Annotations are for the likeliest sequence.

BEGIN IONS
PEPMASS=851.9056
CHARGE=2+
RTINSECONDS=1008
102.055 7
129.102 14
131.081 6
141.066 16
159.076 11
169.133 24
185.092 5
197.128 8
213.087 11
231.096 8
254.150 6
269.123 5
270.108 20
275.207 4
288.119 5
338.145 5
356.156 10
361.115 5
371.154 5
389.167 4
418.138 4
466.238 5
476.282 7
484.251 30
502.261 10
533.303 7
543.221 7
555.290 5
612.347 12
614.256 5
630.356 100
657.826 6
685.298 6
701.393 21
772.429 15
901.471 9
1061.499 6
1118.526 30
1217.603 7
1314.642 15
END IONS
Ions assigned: 275.207 y_2 | 476.282 y_5 | 533.303 y_6 | 630.356 y_7 | 701.393 y_8 | 772.429 y_9 | 901.471 y_10 | 1061.499 y_11 | 1118.526 y_12 | 1314.642 y_14 | 657.826 y_14++ | 159.076 b_2 | 288.119 b_3 | 389.167 b_4 | 129.102 y_1-H2O | 612.347 y_7-H2O | 141.066 b_2-H2O | 270.108 b_3-H2O | 371.154 b_4-H2O | 131.081 a_2 | 169.133 internal PV-CO | 197.128 internal PV | 213.087 internal TE-H2O | 231.096 internal TE | 254.150 internal PVG | 269.123 internal PGGG | 356.156 internal PGGGS | 361.115 internal C(+57.02)EA | 418.138 internal GC(+57.02)EA | 484.251 internal PGGGSK | 543.221 internal PVGC(+57.02)E | 614.256 internal PVGC(+57.02)EA | 102.055 Imm-E
ID: GTETPVGC(+57.02)EAAPGGGSKK
Certainty: 0.99
Elemental formula: C69H115N21O27S | Precursor mass error: -1.5 ppm | Intensity explained: 91% | Precursor neutral mass: 1701.797 Da | Order taken from the database: G1-T2, P5-V6, G14-S16

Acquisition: The sample: run type: standard. Fragmentation mode: HCD. The sample consists of synthetic peptides.